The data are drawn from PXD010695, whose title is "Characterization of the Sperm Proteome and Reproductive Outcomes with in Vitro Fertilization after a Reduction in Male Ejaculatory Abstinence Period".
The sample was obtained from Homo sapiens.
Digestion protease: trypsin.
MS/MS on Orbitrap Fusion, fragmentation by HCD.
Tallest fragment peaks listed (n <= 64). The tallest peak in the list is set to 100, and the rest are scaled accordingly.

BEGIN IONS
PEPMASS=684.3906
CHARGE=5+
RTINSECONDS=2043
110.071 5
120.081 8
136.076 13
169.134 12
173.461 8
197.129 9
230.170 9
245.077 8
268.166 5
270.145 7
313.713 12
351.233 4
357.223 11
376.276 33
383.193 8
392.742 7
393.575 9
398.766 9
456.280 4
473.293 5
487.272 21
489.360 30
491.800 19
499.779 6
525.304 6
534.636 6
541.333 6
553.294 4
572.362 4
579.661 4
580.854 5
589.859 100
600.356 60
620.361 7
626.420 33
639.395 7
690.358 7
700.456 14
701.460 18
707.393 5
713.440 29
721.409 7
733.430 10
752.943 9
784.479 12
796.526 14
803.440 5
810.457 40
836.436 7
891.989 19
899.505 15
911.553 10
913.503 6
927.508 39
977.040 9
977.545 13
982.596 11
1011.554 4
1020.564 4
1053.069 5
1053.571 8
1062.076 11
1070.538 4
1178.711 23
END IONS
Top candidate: (tmt)-GAEILADTFK(tmt)DYAVSTVPVADGLHLK(tmt)
Estimated confidence: high, 99%
Alternative assignments: none in contention
Chemical formula: C148[13C]12H256N33[15N]3O45; Theoretical neutral mass: 3416.9164 Da; Mass error: +0.1 ppm; Bond coverage: 20 of 25; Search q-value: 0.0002; Protein: N(G),N(G)-dimethylarginine dimethylaminohydrolase 1 (DDAH1, O94760); Position in protein: 150-175; Protein's organism: Homo sapiens; Residues whose order the peaks leave open: G1-E3, T8-K10, G22-L23
Explained peaks:
- y1, 376.276
- y2, 489.360
- y3, 626.420
- y3++, 313.713
- y5, 796.526
- y5++, 398.766
- y6, 911.553
- y6++, 456.280
- y7, 982.596
- y7++, 491.800
- y8++, 541.333
- y9, 1178.711
- y9++, 589.859
- y9+++, 393.575
- y10++, 639.395
- y12++, 733.430
- b3, 487.272
- b4, 600.356
- b5, 713.440
- b6, 784.479
- b7, 899.505
- b10++, 752.943
- b11++, 810.457
- b12++, 891.989
- b13++, 927.508
- b14++, 977.040
- b15++, 1020.564
- y9-H2O++, 580.854
- b15-H2O++, 1011.554
- b16-H2O++, 1062.076
- a4, 572.362
- internal VP-CO, 169.134
- internal VP, 197.129
- internal PVA, 268.166
- internal PVAD, 383.193
- internal K(tmt)D, 473.293
- internal FK(tmt)D, 620.361
- internal K(tmt)DYA, 707.393
- internal DTFK(tmt), 721.409
- imm H, 110.071
- imm F, 120.081
- imm Y, 136.076
- intact tag, 230.170
- b14++ M+1, 977.545